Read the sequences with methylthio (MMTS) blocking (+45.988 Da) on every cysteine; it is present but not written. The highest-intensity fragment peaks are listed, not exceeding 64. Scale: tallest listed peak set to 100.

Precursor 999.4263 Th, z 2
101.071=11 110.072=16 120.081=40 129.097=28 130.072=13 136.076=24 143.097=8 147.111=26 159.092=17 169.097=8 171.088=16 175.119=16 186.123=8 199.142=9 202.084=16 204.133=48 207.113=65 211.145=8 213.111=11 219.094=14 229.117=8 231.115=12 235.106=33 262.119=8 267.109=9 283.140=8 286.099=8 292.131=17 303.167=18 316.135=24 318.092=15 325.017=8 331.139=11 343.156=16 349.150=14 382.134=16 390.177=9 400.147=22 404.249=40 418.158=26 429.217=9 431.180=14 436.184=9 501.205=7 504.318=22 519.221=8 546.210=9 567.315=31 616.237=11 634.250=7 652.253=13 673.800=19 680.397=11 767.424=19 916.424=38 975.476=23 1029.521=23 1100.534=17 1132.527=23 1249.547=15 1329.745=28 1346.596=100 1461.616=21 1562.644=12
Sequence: SFGGSTDPCALCSLYSIGK (confident, 99%)
PTMs: only the fixed ones
Error: -1.1 ppm
Share of listed intensity explained: 60%
Bonds covered: 16 of 18
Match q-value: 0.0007
Taxon: Gallus gallus
Precursor neutral mass: 1996.838 Da
Peaks accounted for: 1346.60 y12 | 207.11 a2 | 204.13 y2 | 404.25 y4 | 120.08 immonium F | 916.42 y8 | 235.11 b2 | 567.32 y5 | 147.11 y1 | 136.08 immonium Y | 1029.52 y9 | 1461.62 y13 | 767.42 y7 | 673.80 y12^2+ | 1100.53 y10 | 292.13 b3 | 202.08 GGS internal | 318.09 PCA internal | 1249.55 y11 | 431.18 PCAL internal | 349.15 b4 | 652.25 b7 | 1562.64 y14 | 331.14 b4-H2O | 680.40 y6 | 436.18 b5 | 262.12 FGG internal | 186.12 y2-H2O | 519.22 b6-H2O | 634.25 b7-H2O

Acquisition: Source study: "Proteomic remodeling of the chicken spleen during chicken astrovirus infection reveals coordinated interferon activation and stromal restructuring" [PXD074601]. This sample is of Gallus gallus origin. Sample conditions: strain: specific-pathogen-free White Leghorn; material: spleen; time: 4 days post-infection. For digestion, trypsin was used. Recorded on Q Exactive.